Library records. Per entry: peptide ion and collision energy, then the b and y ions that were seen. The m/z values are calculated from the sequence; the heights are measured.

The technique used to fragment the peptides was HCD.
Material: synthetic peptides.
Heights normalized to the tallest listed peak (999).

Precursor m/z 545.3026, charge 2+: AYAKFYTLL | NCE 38
{132.102, 999} (y1)
{235.108, 578} (b2)
{245.186, 350} (y2)
{306.145, 207} (b3)
{434.240, 113} (b4)
{581.308, 275} (b5)
{744.372, 174} (b6)
{784.460, 67} (y6)
{845.419, 165} (b7)
{855.497, 74} (y7)

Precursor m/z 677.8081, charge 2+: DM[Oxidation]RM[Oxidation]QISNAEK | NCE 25
{147.113, 103} (y1)
{276.155, 59} (y2)
{347.193, 36} (y3)
{404.178, 6} (b6^2)
{419.171, 17} (b3)
{461.235, 23} (y4)
{504.716, 15} (b8^2)
{540.234, 67} (b9^2)
{546.777, 14} (y9^2)
{548.267, 69} (y5)
{566.206, 5} (b4)
{604.755, 39} (b10^2)
{620.295, 999} (y10^2)
{661.352, 17} (y6)
{694.265, 17} (b5)
{789.410, 8} (y7)
{807.349, 73} (b6)
{894.381, 26} (b7)
{936.445, 8} (y8)
{1008.424, 22} (b8)
{1079.461, 48} (b9)
{1208.503, 83} (b10)

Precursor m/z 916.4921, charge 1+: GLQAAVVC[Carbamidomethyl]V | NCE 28
{171.113, 44} (b2)
{278.117, 237} (y2)
{299.171, 267} (b3)
{370.208, 335} (b4)
{377.185, 109} (y3)
{441.246, 772} (b5)
{476.254, 40} (y4)
{540.314, 999} (b6)
{547.291, 34} (y5)
{618.328, 17} (y6)
{639.382, 324} (b7)
{746.387, 10} (y7)
{799.413, 65} (b8)

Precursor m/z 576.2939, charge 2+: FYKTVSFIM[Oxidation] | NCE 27
{166.053, 999} (y1)
{279.137, 712} (y2)
{311.139, 43} (b2)
{426.206, 50} (y3)
{437.229, 10} (b7^2)
{439.234, 27} (b3)
{493.771, 4} (b8^2)
{513.238, 76} (y4)
{540.282, 36} (b4)
{612.306, 10} (y5)
{639.350, 65} (b5)
{713.354, 18} (y6)
{726.382, 73} (b6)
{841.449, 212} (y7)
{873.451, 253} (b7)
{986.535, 216} (b8)
{1004.512, 60} (y8)

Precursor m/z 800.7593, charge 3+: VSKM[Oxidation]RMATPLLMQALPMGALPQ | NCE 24
{147.076, 68} (y1)
{244.129, 999} (y2)
{357.213, 30} (y3)
{461.236, 5} (b8^2)
{566.304, 6} (b10^2)
{622.846, 9} (b11^2)
{688.367, 13} (b12^2)
{713.365, 37} (y7)
{752.396, 30} (b13^2)
{787.914, 59} (b14^2)
{826.449, 8} (y8)
{844.456, 137} (b15^2)
{892.983, 12} (b16^2)
{958.503, 16} (b17^2)
{987.014, 34} (b18^2)
{1022.532, 165} (b19^2)
{1025.545, 5} (y10)
{1043.538, 6} (y19^2)
{1079.074, 562} (b20^2)
{1127.601, 4} (b21^2)
{1244.685, 9} (b11)
{1375.726, 7} (b12)
{1574.822, 6} (b14)
{1687.906, 35} (b15)

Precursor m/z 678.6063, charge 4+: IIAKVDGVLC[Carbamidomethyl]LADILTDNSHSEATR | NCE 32
{175.119, 176} (y1)
{227.175, 370} (b2)
{276.167, 62} (y2)
{282.143, 25} (y5^2)
{298.213, 57} (b3)
{347.204, 144} (y3)
{350.672, 54} (y6^2)
{394.188, 23} (y7^2)
{398.750, 27} (b8^2)
{426.307, 45} (b4)
{451.210, 153} (y8^2)
{455.292, 92} (b9^2)
{476.246, 80} (y4)
{508.723, 196} (y9^2)
{525.376, 91} (b5)
{535.307, 161} (b10^2)
{559.247, 758} (y10^2)
{563.278, 352} (y5)
{591.849, 27} (b11^2)
{615.789, 999} (y11^2)
{627.368, 26} (b12^2)
{640.403, 88} (b6)
{672.331, 390} (y12^2)
{672.334, 390} (y18^3)
{684.881, 34} (b13^2)
{697.424, 143} (b7)
{700.337, 252} (y6)
{729.845, 709} (y13^2)
{765.363, 820} (y14^2)
{787.369, 225} (y7)
{796.493, 693} (b8)
{805.404, 34} (y22^3)
{821.905, 337} (y15^2)
{829.083, 79} (y23^3)
{848.489, 39} (b16^2)
{866.778, 25} (y24^3)
{901.412, 235} (y8)
{901.921, 194} (y16^2)
{906.003, 40} (b17^2)
{909.577, 439} (b9)
{1016.439, 352} (y9)
{1069.607, 264} (b10)
{1117.487, 622} (y10)
{1182.692, 37} (b11)
{1230.571, 276} (y11)
{1368.755, 75} (b13)
{1529.719, 37} (y14)

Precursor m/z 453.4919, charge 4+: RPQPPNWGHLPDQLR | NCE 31
{175.119, 100} (y1)
{191.614, 120} (b3^2)
{240.140, 100} (b4^2)
{254.161, 566} (b2)
{288.203, 43} (y2)
{288.666, 14} (b5^2)
{314.674, 165} (y5^2)
{371.216, 17} (y6^2)
{382.220, 999} (b3)
{416.262, 191} (y3)
{439.746, 63} (y7^2)
{444.898, 13} (y11^3)
{468.257, 66} (y8^2)
{477.249, 35} (y12^3)
{479.272, 31} (b4)
{531.289, 86} (y4)
{535.768, 17} (b9^2)
{561.296, 116} (y9^2)
{576.325, 23} (b5)
{618.318, 112} (y10^2)
{628.341, 861} (y5)
{666.844, 240} (y11^2)
{690.368, 59} (b6)
{698.349, 5} (b12^2)
{715.370, 84} (y12^2)
{741.425, 211} (y6)
{878.484, 76} (y7)
{933.469, 21} (b8)
{935.506, 103} (y8)
{1121.585, 28} (y9)
{1235.628, 7} (y10)

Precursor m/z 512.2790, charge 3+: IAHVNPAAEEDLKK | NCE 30
{147.113, 298} (y1)
{185.128, 71} (b2)
{268.153, 55} (b5^2)
{275.208, 108} (y2)
{316.679, 513} (b6^2)
{316.684, 513} (y5^2)
{322.187, 86} (b3)
{352.198, 101} (b7^2)
{381.206, 46} (y6^2)
{387.716, 55} (b8^2)
{388.292, 64} (y3)
{416.724, 95} (y7^2)
{421.256, 81} (b4)
{500.769, 82} (y9^2)
{535.299, 999} (b5)
{607.325, 160} (y11^2)
{632.352, 204} (b6)
{632.361, 204} (y5)
{675.854, 122} (y12^2)
{703.389, 120} (b7)
{761.404, 236} (y6)
{832.441, 713} (y7)
{903.468, 73} (b9)
{903.478, 73} (y8)

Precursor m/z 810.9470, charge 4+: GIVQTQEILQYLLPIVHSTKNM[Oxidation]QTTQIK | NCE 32
{147.113, 88} (y1)
{171.113, 340} (b2)
{260.197, 58} (y2)
{270.181, 217} (b3)
{388.255, 39} (y3)
{398.240, 64} (b4)
{489.303, 65} (y4)
{499.287, 54} (b5)
{554.295, 22} (y9^2)
{581.314, 311} (y15^3)
{590.351, 37} (y5)
{619.008, 65} (y16^3)
{627.346, 32} (b6)
{648.335, 80} (y11^2)
{716.864, 193} (y12^2)
{756.389, 85} (b7)
{766.398, 148} (y13^2)
{822.941, 53} (y14^2)
{865.445, 39} (y7)
{869.473, 92} (b8)
{871.467, 999} (y15^2)
{928.009, 242} (y16^2)
{979.488, 55} (y8)
{982.557, 53} (b9)
{984.551, 198} (y17^2)
{1066.083, 244} (y18^2)
{1067.599, 47} (b19^2)
{1110.615, 85} (b10)
{1130.112, 119} (y19^2)
{1186.654, 160} (y20^2)
{1208.630, 40} (y10)
{1273.679, 43} (b11)
{1295.662, 65} (y11)
{1307.717, 32} (y22^2)
{1432.721, 48} (y12)
{1741.927, 25} (y15)

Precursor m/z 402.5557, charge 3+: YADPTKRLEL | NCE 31
{132.102, 120} (y1)
{235.108, 76} (b2)
{350.135, 40} (b3)
{380.240, 55} (y6^2)
{428.766, 999} (y7^2)
{473.261, 34} (b8^2)
{486.280, 73} (y8^2)
{521.798, 60} (y9^2)
{530.330, 98} (y4)
{658.425, 215} (y5)
{759.472, 443} (y6)
{856.525, 242} (y7)

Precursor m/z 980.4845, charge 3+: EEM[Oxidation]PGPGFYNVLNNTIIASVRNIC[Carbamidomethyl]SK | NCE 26
{147.113, 30} (y1)
{234.145, 41} (y2)
{259.092, 99} (b2)
{394.175, 35} (y3)
{406.128, 361} (b3)
{517.774, 26} (y9^2)
{560.202, 43} (b5)
{574.316, 49} (y10^2)
{738.404, 44} (y13^2)
{795.425, 95} (y14^2)
{851.967, 118} (y15^2)
{876.472, 223} (y7)
{901.501, 50} (y16^2)
{958.523, 168} (y17^2)
{963.504, 79} (y8)
{1034.541, 77} (y9)
{1040.054, 245} (y18^2)
{1113.589, 102} (y19^2)
{1142.099, 30} (y20^2)
{1147.625, 80} (y10)
{1190.626, 417} (y21^2)
{1219.136, 93} (y22^2)
{1260.709, 38} (y11)
{1267.663, 999} (y23^2)

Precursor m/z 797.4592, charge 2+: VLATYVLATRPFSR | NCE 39
{175.119, 682} (y1)
{213.160, 999} (b2)
{262.151, 59} (y2)
{284.197, 350} (b3)
{385.245, 153} (b4)
{409.219, 27} (y3)
{417.733, 35} (y7^2)
{474.275, 86} (y8^2)
{506.272, 479} (y4)
{523.809, 71} (y9^2)
{548.308, 152} (b5)
{605.341, 121} (y10^2)
{647.376, 59} (b6)
{655.864, 137} (y11^2)
{662.373, 35} (y5)
{691.383, 275} (y12^2)
{747.925, 202} (y13^2)
{763.421, 50} (y6)
{834.458, 136} (y7)
{947.542, 139} (y8)
{1046.611, 92} (y9)
{1088.646, 39} (b10)
{1209.674, 98} (y10)
{1310.722, 62} (y11)
{1332.767, 30} (b12)
{1381.759, 47} (y12)
{1419.799, 53} (b13)

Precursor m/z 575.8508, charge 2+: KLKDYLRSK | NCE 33
{147.113, 112} (y1)
{234.145, 52} (y2)
{242.186, 167} (b2)
{370.281, 58} (b3)
{390.246, 82} (y3)
{455.261, 368} (y7^2)
{485.308, 42} (b4)
{502.798, 48} (b8^2)
{503.330, 47} (y4)
{511.803, 473} (y8^2)
{666.393, 570} (y5)
{781.420, 983} (y6)
{909.515, 999} (y7)
{1004.589, 40} (b8)
{1022.599, 710} (y8)